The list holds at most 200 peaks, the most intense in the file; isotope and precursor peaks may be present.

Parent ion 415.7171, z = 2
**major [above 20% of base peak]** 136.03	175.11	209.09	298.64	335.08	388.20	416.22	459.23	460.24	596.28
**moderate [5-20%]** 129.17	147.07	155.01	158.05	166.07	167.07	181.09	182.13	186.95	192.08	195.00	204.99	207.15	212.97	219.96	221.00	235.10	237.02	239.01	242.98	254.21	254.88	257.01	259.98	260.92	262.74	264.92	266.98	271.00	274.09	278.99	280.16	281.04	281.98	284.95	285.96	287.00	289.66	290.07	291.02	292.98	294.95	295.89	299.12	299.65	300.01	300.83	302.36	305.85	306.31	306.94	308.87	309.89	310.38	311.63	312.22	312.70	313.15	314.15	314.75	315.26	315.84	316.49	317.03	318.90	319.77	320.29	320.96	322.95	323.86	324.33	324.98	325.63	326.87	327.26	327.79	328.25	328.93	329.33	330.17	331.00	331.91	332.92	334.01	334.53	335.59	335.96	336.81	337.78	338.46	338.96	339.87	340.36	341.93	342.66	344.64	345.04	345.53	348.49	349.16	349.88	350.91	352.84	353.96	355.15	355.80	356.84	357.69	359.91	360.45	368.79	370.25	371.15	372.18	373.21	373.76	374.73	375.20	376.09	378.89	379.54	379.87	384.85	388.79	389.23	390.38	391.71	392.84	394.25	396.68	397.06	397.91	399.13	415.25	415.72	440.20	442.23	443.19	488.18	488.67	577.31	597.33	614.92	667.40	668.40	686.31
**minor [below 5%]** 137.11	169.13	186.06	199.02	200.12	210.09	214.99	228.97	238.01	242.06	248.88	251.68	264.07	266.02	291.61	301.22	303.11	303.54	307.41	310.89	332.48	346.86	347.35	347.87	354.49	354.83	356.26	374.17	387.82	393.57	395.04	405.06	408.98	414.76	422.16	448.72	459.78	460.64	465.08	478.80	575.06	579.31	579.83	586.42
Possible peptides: {"YAHAGGVR": 0.99}
Modifications: none; Calculated mass: 829.4195 Da; Precursor mass error: +0.2 ppm; Bonds covered: 5 of 7; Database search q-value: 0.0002; Protein's organism: Trichodesmium erythraeum; Observed mass: 829.420 Da
Peaks accounted for:
  158.05 y1-NH3
  175.11 y1
  207.15 a2
  235.10 b2
  298.64 y6^2
  314.15 y3-NH3
  371.15 y4-NH3
  372.18 b3
  388.20 y4
  442.23 y5-NH3
  459.23 y5
  596.28 y6
  597.33 y6 13C
  667.40 y7

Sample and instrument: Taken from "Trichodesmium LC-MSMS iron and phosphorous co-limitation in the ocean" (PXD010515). The sample was taken from Trichodesmium erythraeum IMS101. Experimental condition: strain: IMS101. Protease for the digest: trypsin. Note that the instrument was Orbitrap Fusion. Expect fragment mass errors of up to 0.5 m/z.